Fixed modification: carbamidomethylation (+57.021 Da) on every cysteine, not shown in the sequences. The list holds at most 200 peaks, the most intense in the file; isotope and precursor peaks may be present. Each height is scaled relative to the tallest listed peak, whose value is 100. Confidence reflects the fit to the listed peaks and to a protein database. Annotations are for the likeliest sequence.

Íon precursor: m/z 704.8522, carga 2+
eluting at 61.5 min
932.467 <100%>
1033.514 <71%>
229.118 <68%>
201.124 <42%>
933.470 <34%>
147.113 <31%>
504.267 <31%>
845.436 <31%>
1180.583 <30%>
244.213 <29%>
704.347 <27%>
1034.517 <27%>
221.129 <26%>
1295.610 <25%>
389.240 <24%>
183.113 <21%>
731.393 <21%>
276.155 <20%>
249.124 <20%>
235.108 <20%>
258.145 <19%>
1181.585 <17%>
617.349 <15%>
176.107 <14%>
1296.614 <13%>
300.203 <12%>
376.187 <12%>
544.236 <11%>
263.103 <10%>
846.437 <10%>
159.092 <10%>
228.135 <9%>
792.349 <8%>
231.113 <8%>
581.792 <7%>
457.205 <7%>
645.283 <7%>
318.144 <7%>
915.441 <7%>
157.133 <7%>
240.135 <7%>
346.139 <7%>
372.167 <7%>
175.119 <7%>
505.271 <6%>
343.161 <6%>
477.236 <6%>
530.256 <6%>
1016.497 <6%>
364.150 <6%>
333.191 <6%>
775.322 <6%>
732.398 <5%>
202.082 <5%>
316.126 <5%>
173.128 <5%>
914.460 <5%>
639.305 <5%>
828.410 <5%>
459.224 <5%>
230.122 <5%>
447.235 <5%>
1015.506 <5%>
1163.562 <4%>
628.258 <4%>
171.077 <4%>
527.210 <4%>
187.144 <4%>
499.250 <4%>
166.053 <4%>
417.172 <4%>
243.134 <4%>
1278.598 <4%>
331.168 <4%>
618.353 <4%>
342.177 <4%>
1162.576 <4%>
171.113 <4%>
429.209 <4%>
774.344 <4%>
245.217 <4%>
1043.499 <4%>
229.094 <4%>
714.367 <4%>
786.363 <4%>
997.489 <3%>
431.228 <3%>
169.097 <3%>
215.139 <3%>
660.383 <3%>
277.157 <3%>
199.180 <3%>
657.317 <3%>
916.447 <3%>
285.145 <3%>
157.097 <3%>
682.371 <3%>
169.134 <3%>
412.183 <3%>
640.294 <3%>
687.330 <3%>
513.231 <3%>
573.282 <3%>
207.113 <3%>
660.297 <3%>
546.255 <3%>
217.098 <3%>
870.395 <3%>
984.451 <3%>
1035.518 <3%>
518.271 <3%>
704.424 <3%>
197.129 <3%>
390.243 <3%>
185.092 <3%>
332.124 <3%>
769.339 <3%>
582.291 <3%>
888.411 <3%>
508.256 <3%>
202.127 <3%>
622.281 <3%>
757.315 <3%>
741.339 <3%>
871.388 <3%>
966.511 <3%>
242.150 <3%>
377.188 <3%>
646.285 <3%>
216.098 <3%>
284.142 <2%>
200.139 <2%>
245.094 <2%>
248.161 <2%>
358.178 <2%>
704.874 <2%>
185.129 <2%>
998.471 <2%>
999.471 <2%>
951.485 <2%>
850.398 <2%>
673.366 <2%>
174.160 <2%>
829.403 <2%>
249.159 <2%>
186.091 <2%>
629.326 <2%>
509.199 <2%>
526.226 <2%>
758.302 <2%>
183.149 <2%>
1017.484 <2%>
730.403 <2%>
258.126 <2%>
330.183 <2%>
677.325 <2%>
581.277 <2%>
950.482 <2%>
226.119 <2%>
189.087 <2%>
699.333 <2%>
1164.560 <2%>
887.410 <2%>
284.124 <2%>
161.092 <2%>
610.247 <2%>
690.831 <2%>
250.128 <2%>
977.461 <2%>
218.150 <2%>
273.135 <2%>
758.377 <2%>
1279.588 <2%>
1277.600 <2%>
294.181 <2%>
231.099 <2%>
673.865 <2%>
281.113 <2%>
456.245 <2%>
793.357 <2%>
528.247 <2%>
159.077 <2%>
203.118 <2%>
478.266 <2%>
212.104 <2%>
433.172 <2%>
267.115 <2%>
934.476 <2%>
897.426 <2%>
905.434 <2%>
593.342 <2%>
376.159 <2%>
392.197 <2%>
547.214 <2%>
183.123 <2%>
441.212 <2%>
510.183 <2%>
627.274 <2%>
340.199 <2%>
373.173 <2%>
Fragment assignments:
| m/z | ion |
|---|---|
| 147.113 | y1+ +K |
| 276.155 | y2+ +E |
| 389.240 | y3+ +I |
| 504.267 | y4+ +D |
| 617.349 | y5+ +L |
| 731.393 | y6+ +N |
| 845.436 | y7+ +N |
| 932.467 | y8+ +S |
| 1033.514 | y9+ +T |
| 1180.583 | y10+ +F |
| 1295.610 | y11+ +D |
| 229.118 | b2+ +LD |
| 376.187 | b3+ +F |
| 477.236 | b4+ +T |
| 792.349 | b7+ +SNN |
| 905.434 | b8+ +L |
| 258.145 | y2-H2O+ |
| 714.367 | y6-NH3+ |
| 828.410 | y7-NH3+ |
| 914.460 | y8-H2O+ |
| 915.441 | y8-NH3+ |
| 1015.506 | y9-H2O+ |
| 1016.497 | y9-NH3+ |
| 508.256 | y9-H2O++ |
| 1162.576 | y10-H2O+ |
| 1163.562 | y10-NH3+ |
| 581.792 | y10-H2O++ |
| 1277.600 | y11-H2O+ |
| 639.305 | y11-H2O++ |
| 358.178 | b3-H2O+ |
| 459.224 | b4-H2O+ |
| 546.255 | b5-H2O+ |
| 660.297 | b6-H2O+ |
| 774.344 | b7-H2O+ |
| 775.322 | b7-NH3+ |
| 888.411 | b8-NH3+ |
| 201.124 | a2+ |
| 161.092 | int TS-CO |
| 171.077 | int TS-H2O |
| 189.087 | int TS |
| 200.139 | int NL-CO |
| 202.082 | int SN |
| 215.139 | int IE-CO |
| 221.129 | int FT-CO |
| 228.135 | int NL |
| 229.094 | int NN |
| 231.113 | int FT-H2O |
| 235.108 | int DF-CO |
| 243.134 | int IE |
| 249.124 | int FT |
| 263.103 | int DF |
| 316.126 | int SNN |
| 342.177 | int NNL |
| 343.161 | int NLD |
| 346.139 | int DFT-H2O |
| 364.150 | int DFT |
| 417.172 | int TSNN |
| 429.209 | int SNNL |
| 456.245 | int NLDI |
| 457.205 | int NNLD |
| 202.127 | a2+ M+1 |
| 230.122 | b2+ M+1 |
| 250.128 | int FT M+1 |
| 277.157 | y2+ M+1 |
| 377.188 | b3+ M+1 |
| 390.243 | y3+ M+1 |
| 505.271 | y4+ M+1 |
| 582.291 | y10-H2O++ M+1 |
| 618.353 | y5+ M+1 |
| 732.398 | y6+ M+1 |
| 793.357 | b7+ M+1 |
| 846.437 | y7+ M+1 |
| 916.447 | y8-NH3+ M+1 |
| 933.470 | y8+ M+1 |
| 934.476 | y8+ M+2 |
| 1034.517 | y9+ M+1 |
| 1035.518 | y9+ M+2 |
| 1164.560 | y10-NH3+ M+1 |
| 1181.585 | y10+ M+1 |
| 1296.614 | y11+ M+1 |
Call: LDFTSNNLDIEK
Certainty: near certain
Formula: C61H97N15O23
Calculated mass: 1407.6882 Da
Bonds covered: 11 of 11
Source protein: RING-type domain-containing protein (EHI_193090, C4M9B1)
Residues: 62-73
Species: Entamoeba histolytica
Precursor neutral mass: 1407.690 Da
Stretches of unproven order: none

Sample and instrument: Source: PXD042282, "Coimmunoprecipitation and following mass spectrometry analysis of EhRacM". Sample organism: Entamoeba histolytica HM-1:IMSS. Sample details: strain: HM-1:IMSS; material: trophozoites; genotype: HA-EhRacM overexpression; treatment: DSP crosslinking; medium: BIS medium; extract: anti-HA co-immunoprecipitation eluate. The proteins underwent trypsin digestion. The data come from Orbitrap Fusion Lumos.